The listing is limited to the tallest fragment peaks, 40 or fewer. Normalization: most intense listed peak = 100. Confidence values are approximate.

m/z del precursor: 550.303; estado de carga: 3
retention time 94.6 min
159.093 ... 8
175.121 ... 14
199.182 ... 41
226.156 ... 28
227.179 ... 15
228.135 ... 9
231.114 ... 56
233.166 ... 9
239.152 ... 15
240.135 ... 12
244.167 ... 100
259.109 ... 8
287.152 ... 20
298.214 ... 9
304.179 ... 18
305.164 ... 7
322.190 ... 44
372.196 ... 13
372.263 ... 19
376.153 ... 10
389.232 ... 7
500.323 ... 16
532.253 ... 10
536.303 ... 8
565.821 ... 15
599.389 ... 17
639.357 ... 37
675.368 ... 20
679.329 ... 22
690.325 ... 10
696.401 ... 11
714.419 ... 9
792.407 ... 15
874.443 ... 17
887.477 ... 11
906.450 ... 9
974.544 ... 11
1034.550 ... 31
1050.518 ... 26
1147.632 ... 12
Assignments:
y2-H2O 226.156
internal VQ 228.135
a2 231.114
y2 244.167
b2 259.109
internal FR 304.179
b3 372.196
y3 372.263
internal PYD 376.153
y4 500.323
internal RPYD 532.253
y9 2+ 565.821
y5 599.389
y10 2+ 639.357
b5 675.368
y6-H2O 696.401
y6 714.419
y8 974.544
b8 1050.518
Best match: [Gln->pyro-Glu]-QFLFRPYDVQKPK [99%]
Modified residues: cyclisation to pyroglutamate on the N-terminus
Bonds covered: 9 of 12
Protein: E1 ubiquitin-activating enzyme (A0A8R2AJ07)
Location: 508-520
Species: Bombyx mori

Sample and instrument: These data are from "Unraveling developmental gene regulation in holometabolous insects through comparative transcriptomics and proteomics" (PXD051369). The sample analysed here came from Bombyx mori. Recorded for this sample: material: whole animal; time: egg, freshly laid (white); stage: egg. Peptides were produced with trypsin as the protease. Acquired on Orbitrap Exploris 480 with HCD.